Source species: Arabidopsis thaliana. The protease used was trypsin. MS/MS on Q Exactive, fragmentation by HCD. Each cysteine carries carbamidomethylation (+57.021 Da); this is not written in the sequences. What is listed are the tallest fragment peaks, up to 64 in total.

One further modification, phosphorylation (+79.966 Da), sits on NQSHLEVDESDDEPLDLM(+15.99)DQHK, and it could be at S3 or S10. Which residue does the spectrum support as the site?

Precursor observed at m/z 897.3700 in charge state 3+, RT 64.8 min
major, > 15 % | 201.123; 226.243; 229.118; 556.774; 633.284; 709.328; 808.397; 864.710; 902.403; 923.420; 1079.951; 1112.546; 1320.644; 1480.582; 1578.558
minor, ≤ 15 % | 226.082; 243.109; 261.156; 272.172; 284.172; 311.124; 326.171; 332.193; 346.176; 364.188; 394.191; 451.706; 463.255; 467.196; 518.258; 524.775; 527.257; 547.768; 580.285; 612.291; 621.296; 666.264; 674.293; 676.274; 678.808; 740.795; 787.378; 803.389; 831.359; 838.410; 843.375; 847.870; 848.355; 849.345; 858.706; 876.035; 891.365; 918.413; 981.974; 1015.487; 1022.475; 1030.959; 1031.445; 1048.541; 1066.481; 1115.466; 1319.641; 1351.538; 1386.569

The site turns out to be S10: NQSHLEVDES(+79.97)DDEPLDLM(+15.99)DQHK. Fits S10, not S3: b(6) at 709.328, b(7) at 808.397 and b(8) at 923.420.

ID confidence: almost certain, 99%
Labelled peaks:
y(2): 284.172
y(4): 527.257
y(5): 674.293
y(6): 787.378
y(6)²⁺: 394.191
y(7): 902.403
y(7)²⁺: 451.706
y(8): 1015.487
y(9): 1112.546
y(9)²⁺: 556.774
y(10)²⁺: 621.296
y(11)²⁺: 678.808
b(2): 243.109
b(4): 467.196
b(5): 580.285
b(6): 709.328
b(7): 808.397
b(8): 923.420
b(13): 1578.558
y(7)-CH4SO: 838.410
y(9)-CH4SO: 1048.541
y(9)-CH4SO²⁺: 524.775
y(9)-H2O²⁺: 547.768
y(10)-H2O²⁺: 612.291
b(2)-NH3: 226.082
b(12)-H3PO4: 1351.538
b(12)-H3PO4²⁺: 676.274
b(13)-H3PO4: 1480.582
b(13)-H3PO4²⁺: 740.795
precursor-H3PO4³⁺: 864.710
precursor-CH4SO³⁺: 876.035
precursor-H2O³⁺: 891.365
internal-EV-CO: 201.123
internal-EV: 229.118
internal-PLD: 326.171